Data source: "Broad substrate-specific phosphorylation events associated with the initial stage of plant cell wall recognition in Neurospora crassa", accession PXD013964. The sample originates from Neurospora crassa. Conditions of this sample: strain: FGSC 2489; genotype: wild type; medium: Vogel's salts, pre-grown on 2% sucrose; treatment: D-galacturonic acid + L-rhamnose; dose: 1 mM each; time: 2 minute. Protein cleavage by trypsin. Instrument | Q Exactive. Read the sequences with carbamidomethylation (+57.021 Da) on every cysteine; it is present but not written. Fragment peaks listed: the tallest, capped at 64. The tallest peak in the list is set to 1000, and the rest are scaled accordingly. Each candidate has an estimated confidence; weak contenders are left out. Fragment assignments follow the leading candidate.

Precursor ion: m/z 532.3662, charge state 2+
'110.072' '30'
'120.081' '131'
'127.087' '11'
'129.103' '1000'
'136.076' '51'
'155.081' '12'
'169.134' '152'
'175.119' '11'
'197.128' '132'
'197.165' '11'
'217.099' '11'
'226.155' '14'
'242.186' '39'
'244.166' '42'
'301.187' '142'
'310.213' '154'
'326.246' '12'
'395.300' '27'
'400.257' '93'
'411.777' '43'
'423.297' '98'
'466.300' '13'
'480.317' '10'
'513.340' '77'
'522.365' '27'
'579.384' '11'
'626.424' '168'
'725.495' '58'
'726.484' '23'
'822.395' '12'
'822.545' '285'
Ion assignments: 129.103: y1-18, 226.155: y2-18, 242.186: b2, 244.166: y2, 301.187: y3, 310.213: internal-PVI, 326.246: internal-VIL, 400.257: y4, 411.777: y8^2, 423.297: internal-PVIL, 513.340: y5, 522.365: internal-PVILV, 579.384: internal-PVILVG, 626.424: y6, 725.495: y7, 822.545: y8
Putative peptide: LKPVILVGPK (0.99)
Modified residues: none
Formula: C52H94N12O11
Theoretical neutral mass: 1062.7165 Da
Error: +1.3 ppm
Matched intensity: 78%
Bond coverage: 7 of 9
Protein match: Pyruvate decarboxylase (cfp, P33287)
Residues: 216-225
Measured neutral mass: 1062.718 Da
Order not fixed by the main ion series: L1-K2, P9-K10